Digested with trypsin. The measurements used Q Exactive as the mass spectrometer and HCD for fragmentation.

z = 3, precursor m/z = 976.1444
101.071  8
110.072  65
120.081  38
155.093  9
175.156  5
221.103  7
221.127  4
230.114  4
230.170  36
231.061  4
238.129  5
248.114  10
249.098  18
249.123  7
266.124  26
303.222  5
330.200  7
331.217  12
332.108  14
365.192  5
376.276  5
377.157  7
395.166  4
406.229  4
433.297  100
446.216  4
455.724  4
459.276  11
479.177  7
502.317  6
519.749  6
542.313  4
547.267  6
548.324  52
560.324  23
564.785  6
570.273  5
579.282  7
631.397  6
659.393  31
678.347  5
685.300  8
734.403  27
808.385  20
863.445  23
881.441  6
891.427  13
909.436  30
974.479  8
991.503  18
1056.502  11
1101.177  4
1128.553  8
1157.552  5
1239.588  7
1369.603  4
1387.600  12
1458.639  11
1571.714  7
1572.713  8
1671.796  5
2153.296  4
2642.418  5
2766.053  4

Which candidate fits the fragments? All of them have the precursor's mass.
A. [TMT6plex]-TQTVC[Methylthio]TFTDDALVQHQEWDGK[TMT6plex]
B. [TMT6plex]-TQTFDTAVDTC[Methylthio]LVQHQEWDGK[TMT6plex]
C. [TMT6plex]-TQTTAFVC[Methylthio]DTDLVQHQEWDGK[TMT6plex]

Answer: A, [TMT6plex]-TQTVC[Methylthio]TFTDDALVQHQEWDGK[TMT6plex]. Totals of matched b and y ions: 20 for A, 14 for B and 14 for C.

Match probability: 99%
Annotated peaks:
101.071: Q immonium
110.072: H immonium
120.081: F immonium
221.127: internal TF-CO
230.114: internal QT
230.170: intact tag
231.061: internal DD
238.129: internal QH-CO
249.123: internal TF
266.124: internal QH
303.222: a1
331.217: b1
332.108: internal TDD
365.192: internal VQH
376.276: y1
377.157: internal HQE-H2O
395.166: internal HQE
433.297: y2
459.276: b2
479.177: internal FTDD
542.313: b3-H2O
548.324: y3
560.324: b3
564.785: y7(2+)
631.397: a4
659.393: b4
678.347: y9(2+)
734.403: y4
808.385: b5
863.445: y5
881.441: a6
891.427: b6-H2O
909.436: b6
974.479: y6-NH3
991.503: y6
1056.502: b7
1128.553: y7
1157.552: b8
1239.588: y8-NH3
1369.603: b10-H2O
1387.600: b10
1458.639: b11
1571.714: b12
1572.713: b12 iso1